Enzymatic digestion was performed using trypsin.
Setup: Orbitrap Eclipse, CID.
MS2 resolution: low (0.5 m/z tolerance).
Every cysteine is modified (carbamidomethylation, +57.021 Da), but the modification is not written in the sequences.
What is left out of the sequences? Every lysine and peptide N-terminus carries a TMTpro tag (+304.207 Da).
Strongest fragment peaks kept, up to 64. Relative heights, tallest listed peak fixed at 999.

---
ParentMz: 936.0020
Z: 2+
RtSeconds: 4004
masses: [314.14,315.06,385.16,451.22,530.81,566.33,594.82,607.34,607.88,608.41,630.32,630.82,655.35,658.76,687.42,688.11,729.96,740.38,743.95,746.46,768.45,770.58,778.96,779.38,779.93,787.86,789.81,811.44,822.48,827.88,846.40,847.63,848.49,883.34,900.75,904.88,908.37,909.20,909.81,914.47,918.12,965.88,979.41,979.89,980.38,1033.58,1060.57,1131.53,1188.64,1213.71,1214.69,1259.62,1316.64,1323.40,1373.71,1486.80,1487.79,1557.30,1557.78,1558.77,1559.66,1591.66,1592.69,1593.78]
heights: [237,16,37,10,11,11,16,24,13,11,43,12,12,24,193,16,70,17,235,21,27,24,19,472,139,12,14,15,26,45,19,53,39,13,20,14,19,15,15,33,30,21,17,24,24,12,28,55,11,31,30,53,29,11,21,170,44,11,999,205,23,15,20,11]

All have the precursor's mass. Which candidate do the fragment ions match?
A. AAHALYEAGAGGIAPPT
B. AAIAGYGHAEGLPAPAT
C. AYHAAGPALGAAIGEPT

Best fit: A

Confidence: 0.99
Fragment matches: y3 at 314.14 | y4 at 385.16 | b4 at 655.35 | b5 at 768.45 | b7 at 1060.57 | b8 at 1131.53 | b10 at 1259.62 | b10++ at 630.32 | b11 at 1316.64 | b11++ at 658.76 | b12 at 1373.71 | b12++ at 687.42 | b13 at 1486.80 | b13++ at 743.95 | b14 at 1557.78 | b14++ at 779.38 | b15++ at 827.88 | b3-H2O at 566.33 | b6-NH3 at 914.47 | b13 isotope at 1487.79 | b14 isotope at 1558.77